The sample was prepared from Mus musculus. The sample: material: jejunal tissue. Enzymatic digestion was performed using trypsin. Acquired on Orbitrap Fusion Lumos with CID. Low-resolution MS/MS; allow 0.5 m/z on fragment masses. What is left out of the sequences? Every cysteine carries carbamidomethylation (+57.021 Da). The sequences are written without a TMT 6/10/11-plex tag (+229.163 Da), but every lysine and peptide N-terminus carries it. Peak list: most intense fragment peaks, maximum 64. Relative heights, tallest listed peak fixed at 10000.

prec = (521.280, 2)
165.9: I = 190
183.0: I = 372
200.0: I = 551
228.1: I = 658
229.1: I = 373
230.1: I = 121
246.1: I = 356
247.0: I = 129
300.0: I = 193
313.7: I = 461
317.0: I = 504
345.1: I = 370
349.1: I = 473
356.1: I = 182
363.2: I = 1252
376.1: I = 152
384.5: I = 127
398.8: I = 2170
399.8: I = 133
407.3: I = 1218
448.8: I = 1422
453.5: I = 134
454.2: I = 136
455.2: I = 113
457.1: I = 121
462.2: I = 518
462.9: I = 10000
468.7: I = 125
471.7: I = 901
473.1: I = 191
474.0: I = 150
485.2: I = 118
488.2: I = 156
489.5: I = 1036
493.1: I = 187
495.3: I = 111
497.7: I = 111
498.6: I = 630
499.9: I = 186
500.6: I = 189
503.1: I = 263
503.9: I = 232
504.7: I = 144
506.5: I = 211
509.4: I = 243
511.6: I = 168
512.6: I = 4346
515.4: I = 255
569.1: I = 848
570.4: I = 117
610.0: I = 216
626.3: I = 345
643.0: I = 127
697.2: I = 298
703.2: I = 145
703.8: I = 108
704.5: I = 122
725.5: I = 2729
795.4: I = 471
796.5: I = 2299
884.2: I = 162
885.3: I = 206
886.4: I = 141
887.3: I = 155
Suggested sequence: DSHGVAQV
Conf.: 0.99
Modifications: only the fixed ones; Backbone bonds with an ion: 6 of 7; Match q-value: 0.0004; Protein: Small ribosomal subunit protein uS15 (Rps13, P62301); Precursor neutral mass: 1040.545 Da; Residues whose order the peaks leave open: S2-H3
Interpreted peaks:
165.9: I = 190 <?>
183.0: I = 372 <?>
200.0: I = 551 <?>
228.1: I = 658 <y2-18>
229.1: I = 373 <?>
230.1: I = 121 <?>
246.1: I = 356 <y2>
247.0: I = 129 <?>
300.0: I = 193 <?>
313.7: I = 461 <?>
317.0: I = 504 <?>
345.1: I = 370 <b1>
349.1: I = 473 <y7^2>
356.1: I = 182 <?>
363.2: I = 1252 <b5^2>
376.1: I = 152 <?>
384.5: I = 127 <?>
398.8: I = 2170 <b6^2>
399.8: I = 133 <?>
407.3: I = 1218 <?>
448.8: I = 1422 <?>
453.5: I = 134 <?>
454.2: I = 136 <?>
455.2: I = 113 <?>
457.1: I = 121 <?>
462.2: I = 518 <?>
462.9: I = 10000 <b7^2>
468.7: I = 125 <?>
471.7: I = 901 <?>
473.1: I = 191 <?>
474.0: I = 150 <?>
485.2: I = 118 <?>
488.2: I = 156 <?>
489.5: I = 1036 <?>
493.1: I = 187 <?>
495.3: I = 111 <?>
497.7: I = 111 <?>
498.6: I = 630 <?>
499.9: I = 186 <?>
500.6: I = 189 <?>
503.1: I = 263 <?>
503.9: I = 232 <?>
504.7: I = 144 <?>
506.5: I = 211 <?>
509.4: I = 243 <?>
511.6: I = 168 <?>
512.6: I = 4346 <prec-18^2>
515.4: I = 255 <?>
569.1: I = 848 <b3>
570.4: I = 117 <?>
610.0: I = 216 <?>
626.3: I = 345 <b4>
643.0: I = 127 <?>
697.2: I = 298 <?>
703.2: I = 145 <?>
703.8: I = 108 <?>
704.5: I = 122 <?>
725.5: I = 2729 <b5>
795.4: I = 471 <?>
796.5: I = 2299 <b6>
884.2: I = 162 <?>
885.3: I = 206 <?>
886.4: I = 141 <?>
887.3: I = 155 <?>